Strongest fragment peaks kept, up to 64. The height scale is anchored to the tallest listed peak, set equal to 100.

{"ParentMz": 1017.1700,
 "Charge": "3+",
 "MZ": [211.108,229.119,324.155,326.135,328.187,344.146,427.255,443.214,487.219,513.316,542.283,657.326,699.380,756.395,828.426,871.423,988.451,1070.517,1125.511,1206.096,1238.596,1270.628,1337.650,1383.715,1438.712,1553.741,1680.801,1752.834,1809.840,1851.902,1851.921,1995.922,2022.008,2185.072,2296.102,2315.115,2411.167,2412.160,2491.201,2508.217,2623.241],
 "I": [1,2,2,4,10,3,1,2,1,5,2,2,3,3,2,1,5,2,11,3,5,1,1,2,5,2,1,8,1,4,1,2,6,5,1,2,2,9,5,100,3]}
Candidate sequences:
1. VVEVDPPEYGIVAQDTVIHC(cam)EGEPIQR (prob. 0.98)
Modifications: carbamidomethylation on C20
Chemical formula: C133H209N35O45S
Calculated mass: 3048.4863 Da
Error: +0.6 ppm
Matched intensity: 89%
Backbone bonds with an ion: 16 of 26
Species: Sordaria macrospora
Interpreted peaks: int. VE-H2O (211.108) | int. VE (229.119) | int. PPE (324.155) | int. EVD-H2O (326.135) | b3 (328.187) | int. EVD (344.146) | b4 (427.255) | int. VEVD (443.214) | int. PPEY (487.219) | y4 (513.316) | b5 (542.283) | int. PPEYGI (657.326) | y6 (699.380) | y7 (828.426) | y8 (988.451) | y9 (1125.511) | y21++ (1206.096) | y10 (1238.596) | y12 (1438.712) | y13 (1553.741) | y15 (1752.834) | y16 (1851.902) | y18 (2022.008) | y19 (2185.072) | y20-H2O (2296.102) | y21 (2411.167) | y22-NH3 (2491.201) | y22 (2508.217) | y23 (2623.241)

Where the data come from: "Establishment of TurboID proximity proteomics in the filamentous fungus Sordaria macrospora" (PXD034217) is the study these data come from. Sample origin: Sordaria macrospora. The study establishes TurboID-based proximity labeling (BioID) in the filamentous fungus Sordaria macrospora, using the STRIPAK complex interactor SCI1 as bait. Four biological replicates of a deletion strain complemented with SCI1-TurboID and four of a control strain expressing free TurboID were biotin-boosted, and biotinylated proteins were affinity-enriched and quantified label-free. Recorded for this sample: material: mycelium; medium: Sordaria Westergaard's medium with 50 nM biotin and 40 mg/L arginine; time: 4 days growth; treatment: biotin boost 10 µM, 30 min; extract: biotin affinity purification (Strep-Tactin). Digestion of the proteins employed trypsin. Instrument: Q Exactive HF. These are deconvoluted peaks, so an ion of higher charge, the precursor included, can appear at its 1+ m/z.